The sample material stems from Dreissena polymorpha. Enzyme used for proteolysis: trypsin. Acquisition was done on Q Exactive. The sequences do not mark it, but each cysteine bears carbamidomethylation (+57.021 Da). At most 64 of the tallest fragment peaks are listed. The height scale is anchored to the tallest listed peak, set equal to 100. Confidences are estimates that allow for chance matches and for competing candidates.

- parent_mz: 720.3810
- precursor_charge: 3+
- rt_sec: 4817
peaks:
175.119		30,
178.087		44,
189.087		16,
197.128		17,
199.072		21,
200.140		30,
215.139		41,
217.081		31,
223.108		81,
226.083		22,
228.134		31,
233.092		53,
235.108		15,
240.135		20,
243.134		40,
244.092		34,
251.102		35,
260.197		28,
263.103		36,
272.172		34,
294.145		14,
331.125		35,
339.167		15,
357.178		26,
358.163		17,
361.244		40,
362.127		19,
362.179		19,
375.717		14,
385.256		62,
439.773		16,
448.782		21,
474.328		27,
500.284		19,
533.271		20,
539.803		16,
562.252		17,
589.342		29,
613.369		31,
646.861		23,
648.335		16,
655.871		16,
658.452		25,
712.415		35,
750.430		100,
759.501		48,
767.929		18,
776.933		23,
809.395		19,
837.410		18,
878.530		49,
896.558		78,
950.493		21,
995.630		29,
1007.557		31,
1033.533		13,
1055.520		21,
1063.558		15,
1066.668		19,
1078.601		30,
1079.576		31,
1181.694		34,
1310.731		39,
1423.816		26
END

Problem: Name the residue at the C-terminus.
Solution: That is lysine (K).

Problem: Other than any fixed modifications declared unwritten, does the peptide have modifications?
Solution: None to report.

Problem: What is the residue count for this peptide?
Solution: Residues: 19.

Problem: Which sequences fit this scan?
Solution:
- YSENLELEDAVHTAILTLK (0.99)

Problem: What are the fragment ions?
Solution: 189.087 is int SE-CO, 197.128 is int LT-H2O, 199.072 is int SE-H2O, 200.140 is int NL-CO, 215.139 is int LT, 217.081 is int SE, 223.108 is a2, 226.083 is int EN-H2O, 228.134 is int NL, 233.092 is b2-H2O, 243.134 is int LE, 244.092 is int EN, 251.102 is b2, 260.197 is y2, 331.125 is int SEN, 339.167 is int ENL-H2O, 357.178 is int ENL, 358.163 is int LED, 361.244 is y3, 439.773 is y8-H2O++, 448.782 is y8++, 474.328 is y4, 646.861 is y12-H2O++, 655.871 is y12++, 658.452 is y6, 712.415 is y13++, 759.501 is y7, 767.929 is y14-H2O++, 776.933 is y14++, 896.558 is y8, 995.630 is y9, 1066.668 is y10, 1181.694 is y11, 1310.731 is y12, 1423.816 is y13

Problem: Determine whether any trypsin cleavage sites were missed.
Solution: No, none.